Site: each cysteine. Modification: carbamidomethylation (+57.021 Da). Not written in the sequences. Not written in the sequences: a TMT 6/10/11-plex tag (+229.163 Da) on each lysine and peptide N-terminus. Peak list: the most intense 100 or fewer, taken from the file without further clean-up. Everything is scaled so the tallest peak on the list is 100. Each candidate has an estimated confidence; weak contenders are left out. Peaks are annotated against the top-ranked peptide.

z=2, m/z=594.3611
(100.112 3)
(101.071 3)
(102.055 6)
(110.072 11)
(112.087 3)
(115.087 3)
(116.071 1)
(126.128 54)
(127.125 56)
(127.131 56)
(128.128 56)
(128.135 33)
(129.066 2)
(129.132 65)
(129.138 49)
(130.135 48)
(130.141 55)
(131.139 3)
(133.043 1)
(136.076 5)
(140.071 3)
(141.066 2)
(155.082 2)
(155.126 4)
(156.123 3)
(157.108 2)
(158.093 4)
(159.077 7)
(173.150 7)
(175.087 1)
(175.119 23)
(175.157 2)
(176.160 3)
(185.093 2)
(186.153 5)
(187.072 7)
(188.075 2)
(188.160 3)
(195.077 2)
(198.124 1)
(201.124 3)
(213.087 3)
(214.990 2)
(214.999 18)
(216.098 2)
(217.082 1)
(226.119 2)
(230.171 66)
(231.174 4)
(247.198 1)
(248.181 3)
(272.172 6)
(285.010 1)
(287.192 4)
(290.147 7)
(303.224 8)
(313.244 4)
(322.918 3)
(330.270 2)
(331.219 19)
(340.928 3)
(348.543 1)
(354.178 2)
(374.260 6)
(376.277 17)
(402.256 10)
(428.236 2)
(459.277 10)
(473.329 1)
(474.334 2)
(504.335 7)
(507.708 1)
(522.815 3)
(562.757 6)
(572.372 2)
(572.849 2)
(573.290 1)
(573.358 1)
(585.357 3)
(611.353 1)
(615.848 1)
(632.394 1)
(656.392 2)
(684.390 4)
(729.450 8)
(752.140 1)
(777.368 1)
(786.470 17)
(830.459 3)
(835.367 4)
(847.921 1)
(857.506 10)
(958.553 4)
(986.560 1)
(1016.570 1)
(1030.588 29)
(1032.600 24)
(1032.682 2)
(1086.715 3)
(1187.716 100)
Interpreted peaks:
ion	m/z
y1	376.277
y2	504.335
y3	632.394
y4	729.450
y5	786.470
y6	857.506
b1	331.219
b2	402.256
b3	459.277
b5	684.390
a1	303.224
a2	374.260
a5	656.392
precursor-H2O^2+	585.357
precursor	1187.716
internal AGP	226.119
internal PQQ	354.178
imm. Q	101.071
whole tag	230.171
tag reporter	126.128
tag reporter	127.125
tag reporter	127.131
tag reporter	128.128
tag reporter	128.135
tag reporter	129.132
tag reporter	129.138
tag reporter	130.135
tag reporter	130.141
tag reporter	131.139
whole tag isotope	231.174
Proposed peptide: TAGPQQK - 98%
Modifications: only the fixed ones
Monoisotopic mass: 1186.7076 Da
Precursor error: +0.1 ppm
Explained intensity: 73%
Bond coverage: 6 of 6
Species: Homo sapiens
Measured neutral mass: 1186.708 Da

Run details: This sample is of Homo sapiens origin. Proteins were proteolysed with trypsin. Acquisition instrument: Q Exactive HF-X. The software merged each recognised isotope cluster into one peak at charge 1.